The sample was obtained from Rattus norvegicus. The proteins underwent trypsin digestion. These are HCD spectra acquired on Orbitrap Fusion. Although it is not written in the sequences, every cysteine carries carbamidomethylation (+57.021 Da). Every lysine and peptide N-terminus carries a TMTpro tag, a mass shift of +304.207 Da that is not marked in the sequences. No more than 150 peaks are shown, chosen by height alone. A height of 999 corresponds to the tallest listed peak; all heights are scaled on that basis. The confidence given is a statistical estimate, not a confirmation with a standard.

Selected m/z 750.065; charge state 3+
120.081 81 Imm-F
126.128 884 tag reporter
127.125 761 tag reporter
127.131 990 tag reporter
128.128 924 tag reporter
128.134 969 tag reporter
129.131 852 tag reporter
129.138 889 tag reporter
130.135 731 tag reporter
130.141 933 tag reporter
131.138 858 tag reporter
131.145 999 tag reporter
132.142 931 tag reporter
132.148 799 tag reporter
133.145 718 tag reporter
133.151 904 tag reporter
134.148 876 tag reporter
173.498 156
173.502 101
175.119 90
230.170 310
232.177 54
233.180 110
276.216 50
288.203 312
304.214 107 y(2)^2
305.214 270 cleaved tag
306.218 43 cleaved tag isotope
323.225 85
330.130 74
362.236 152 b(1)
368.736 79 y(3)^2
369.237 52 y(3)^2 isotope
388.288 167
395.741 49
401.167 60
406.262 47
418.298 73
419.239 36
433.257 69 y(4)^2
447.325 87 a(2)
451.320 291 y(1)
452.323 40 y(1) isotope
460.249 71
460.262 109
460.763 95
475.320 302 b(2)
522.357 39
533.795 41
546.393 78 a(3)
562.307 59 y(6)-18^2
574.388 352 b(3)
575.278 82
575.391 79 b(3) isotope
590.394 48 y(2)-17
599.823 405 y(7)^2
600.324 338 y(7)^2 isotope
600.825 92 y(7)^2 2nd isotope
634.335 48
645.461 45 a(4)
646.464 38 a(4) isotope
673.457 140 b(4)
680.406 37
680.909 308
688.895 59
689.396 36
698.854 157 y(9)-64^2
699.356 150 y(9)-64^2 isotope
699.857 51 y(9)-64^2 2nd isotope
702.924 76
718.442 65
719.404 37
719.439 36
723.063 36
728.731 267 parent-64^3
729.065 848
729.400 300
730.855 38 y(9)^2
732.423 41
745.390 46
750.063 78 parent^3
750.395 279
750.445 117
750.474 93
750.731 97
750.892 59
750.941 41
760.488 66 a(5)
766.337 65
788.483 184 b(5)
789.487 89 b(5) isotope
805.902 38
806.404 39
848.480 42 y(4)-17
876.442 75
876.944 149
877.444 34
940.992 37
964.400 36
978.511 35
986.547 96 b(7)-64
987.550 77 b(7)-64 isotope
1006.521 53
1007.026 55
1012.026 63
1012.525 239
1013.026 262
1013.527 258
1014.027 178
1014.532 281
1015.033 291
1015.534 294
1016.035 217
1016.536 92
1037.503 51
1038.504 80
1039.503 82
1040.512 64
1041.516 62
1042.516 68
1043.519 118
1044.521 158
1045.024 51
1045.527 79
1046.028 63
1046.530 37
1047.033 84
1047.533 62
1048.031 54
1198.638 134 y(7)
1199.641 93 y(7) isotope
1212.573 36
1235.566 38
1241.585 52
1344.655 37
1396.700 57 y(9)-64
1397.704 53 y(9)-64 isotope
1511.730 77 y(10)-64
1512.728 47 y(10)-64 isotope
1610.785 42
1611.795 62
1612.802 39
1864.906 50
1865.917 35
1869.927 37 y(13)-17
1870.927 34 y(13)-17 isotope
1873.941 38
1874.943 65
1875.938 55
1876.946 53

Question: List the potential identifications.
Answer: GLVVDM(ox)DGFEEERK
Probability correct: 0.99

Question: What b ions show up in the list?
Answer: b1, b2, b3, b4 and b5.